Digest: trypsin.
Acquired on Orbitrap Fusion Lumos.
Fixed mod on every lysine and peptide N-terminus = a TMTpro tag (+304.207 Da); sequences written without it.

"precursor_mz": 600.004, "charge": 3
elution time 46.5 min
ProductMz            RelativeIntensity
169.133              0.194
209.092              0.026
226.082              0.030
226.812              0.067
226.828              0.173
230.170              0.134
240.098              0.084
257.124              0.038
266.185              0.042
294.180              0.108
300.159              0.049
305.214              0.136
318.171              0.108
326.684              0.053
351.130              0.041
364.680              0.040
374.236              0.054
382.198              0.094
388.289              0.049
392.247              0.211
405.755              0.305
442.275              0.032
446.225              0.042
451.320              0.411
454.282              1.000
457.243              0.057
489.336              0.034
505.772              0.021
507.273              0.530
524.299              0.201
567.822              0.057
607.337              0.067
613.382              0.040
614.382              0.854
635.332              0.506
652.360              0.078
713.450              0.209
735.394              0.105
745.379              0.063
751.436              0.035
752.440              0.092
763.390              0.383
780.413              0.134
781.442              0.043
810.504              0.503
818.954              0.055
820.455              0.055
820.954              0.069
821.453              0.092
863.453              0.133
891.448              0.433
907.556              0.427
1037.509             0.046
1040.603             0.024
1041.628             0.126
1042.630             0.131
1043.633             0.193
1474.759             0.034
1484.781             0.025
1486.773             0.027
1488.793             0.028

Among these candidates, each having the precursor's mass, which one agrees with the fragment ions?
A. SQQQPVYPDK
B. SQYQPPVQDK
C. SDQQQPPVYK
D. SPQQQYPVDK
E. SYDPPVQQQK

Answer: C (SDQQQPPVYK).

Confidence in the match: confident
Fragment assignments:
m/z 257.124: int. QQ
m/z 294.180: int. PPV
m/z 305.214: cleaved tag
m/z 392.247: b1
m/z 405.755: y4++
m/z 451.320: y1
m/z 454.282: y5++
m/z 457.243: int. PPVY
m/z 507.273: b2
m/z 607.337: a3
m/z 614.382: y2
m/z 635.332: b3
m/z 713.450: y3
m/z 735.394: a4
m/z 745.379: b4-H2O
m/z 763.390: b4
m/z 810.504: y4
m/z 863.453: a5
m/z 891.448: b5
m/z 907.556: y5